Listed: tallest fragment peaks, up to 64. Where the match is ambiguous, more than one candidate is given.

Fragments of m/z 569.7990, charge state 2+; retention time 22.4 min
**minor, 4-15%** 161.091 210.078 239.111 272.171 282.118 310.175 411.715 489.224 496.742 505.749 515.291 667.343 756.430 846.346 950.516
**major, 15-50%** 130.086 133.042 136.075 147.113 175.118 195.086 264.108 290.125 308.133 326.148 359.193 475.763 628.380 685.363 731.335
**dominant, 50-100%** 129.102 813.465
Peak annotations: 147.113 [y_1 +K], 359.193 [y_3 +PD], 515.291 [y_4 +R], 628.380 [y_5 +L], 756.430 [y_6 +Q], 813.465 [y_7 +G], 950.516 [y_8 +H], 475.763 [y_8^2], 326.148 [b_3 +STH], 496.742 [b_9^2], 129.102 [y_1-H2O], 130.086 [y_1-NH3], 308.133 [b_3-H2O], 161.091 [a_2], 195.086 [internal-HG]
Sequences that fit:
* STHGQLRPDK | 99%
Mods: none
Mass error: -4.9 ppm
Backbone bonds with an ion: 7 of 9
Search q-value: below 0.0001
Source protein: Deubiquitinating protein VCPIP1 (Vcpip1, Q8CF97)
Protein positions: 496-505
Protein's organism: Rattus norvegicus
Precursor neutral mass: 1137.583 Da

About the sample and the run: Taxonomy: Rattus norvegicus. The proteins were cleaved with trypsin. Source instrument: Q Exactive.